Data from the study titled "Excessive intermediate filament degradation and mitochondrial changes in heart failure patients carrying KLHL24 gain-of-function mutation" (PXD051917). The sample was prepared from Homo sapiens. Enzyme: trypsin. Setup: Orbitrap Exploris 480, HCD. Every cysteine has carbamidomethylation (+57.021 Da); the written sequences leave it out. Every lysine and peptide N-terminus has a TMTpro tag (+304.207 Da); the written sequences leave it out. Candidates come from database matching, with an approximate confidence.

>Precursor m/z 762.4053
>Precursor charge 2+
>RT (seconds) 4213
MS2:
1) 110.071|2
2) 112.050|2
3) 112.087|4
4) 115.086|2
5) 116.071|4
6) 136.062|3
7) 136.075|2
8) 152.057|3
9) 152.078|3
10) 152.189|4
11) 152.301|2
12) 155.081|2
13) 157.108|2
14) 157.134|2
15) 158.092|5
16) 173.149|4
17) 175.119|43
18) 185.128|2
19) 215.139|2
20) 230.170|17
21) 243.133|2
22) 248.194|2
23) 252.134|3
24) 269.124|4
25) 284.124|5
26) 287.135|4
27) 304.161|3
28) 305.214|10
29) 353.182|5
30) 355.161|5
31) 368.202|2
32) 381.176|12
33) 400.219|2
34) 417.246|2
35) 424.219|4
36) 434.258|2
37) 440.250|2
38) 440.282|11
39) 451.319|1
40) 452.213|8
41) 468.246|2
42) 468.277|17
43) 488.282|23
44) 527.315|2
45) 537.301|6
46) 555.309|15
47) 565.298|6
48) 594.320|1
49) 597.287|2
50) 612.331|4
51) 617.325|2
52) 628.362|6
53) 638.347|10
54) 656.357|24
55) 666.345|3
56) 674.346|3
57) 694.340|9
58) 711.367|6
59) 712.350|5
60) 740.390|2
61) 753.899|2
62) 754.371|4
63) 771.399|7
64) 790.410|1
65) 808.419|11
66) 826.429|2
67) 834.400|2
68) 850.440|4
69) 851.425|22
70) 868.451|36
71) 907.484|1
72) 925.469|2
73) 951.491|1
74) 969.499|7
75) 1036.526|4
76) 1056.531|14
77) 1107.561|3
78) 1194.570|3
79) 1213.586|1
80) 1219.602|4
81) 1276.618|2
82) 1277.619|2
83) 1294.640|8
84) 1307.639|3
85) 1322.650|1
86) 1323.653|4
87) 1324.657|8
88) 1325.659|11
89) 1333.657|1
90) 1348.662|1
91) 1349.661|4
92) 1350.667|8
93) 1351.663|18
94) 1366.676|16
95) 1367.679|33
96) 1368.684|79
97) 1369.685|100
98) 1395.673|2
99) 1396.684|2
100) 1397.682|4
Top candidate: YSTPPGEALER
Reliability: 99%
PTMs: only the fixed ones
Formula: C61[13C]7H107N15[15N]2O22
Monoisotopic mass: 1522.7952 Da
Mass error: +0.5 ppm
Matched intensity: 44%
Protein match: Isoform 6 of Titin (TTN, Q8WZ42-6)
Location: 5106-5116
Species: Homo sapiens
Measured neutral mass: 1522.796 Da
Annotation: 112.087 imm(R-NH3), 136.075 imm(Y), 157.108 y1-H2O, 158.092 y1-NH3, 175.119 y1, 252.134 internal PPG, 284.124 internal PGE, 287.135 y2-NH3, 304.161 y2, 305.214 tag ion, 353.182 internal TPPG, 355.161 internal PGEA, 381.176 internal PPGE, 400.219 y3-NH3, 417.246 y3, 440.282 a1, 452.213 internal PPGEA, 468.246 internal PGEAL, 468.277 b1, 488.282 y4, 527.315 a2, 537.301 b2-H2O, 555.309 b2, 565.298 internal PPGEAL, 597.287 internal PGEALE, 617.325 y5, 628.362 a3, 638.347 b3-H2O, 656.357 b3, 674.346 y6, 754.371 y7-NH3, 771.399 y7, 850.440 y8-H2O, 851.425 y8-NH3, 868.451 y8, 907.484 b6, 951.491 y9-H2O, 969.499 y9, 1036.526 b7, 1056.531 y10, 1107.561 b8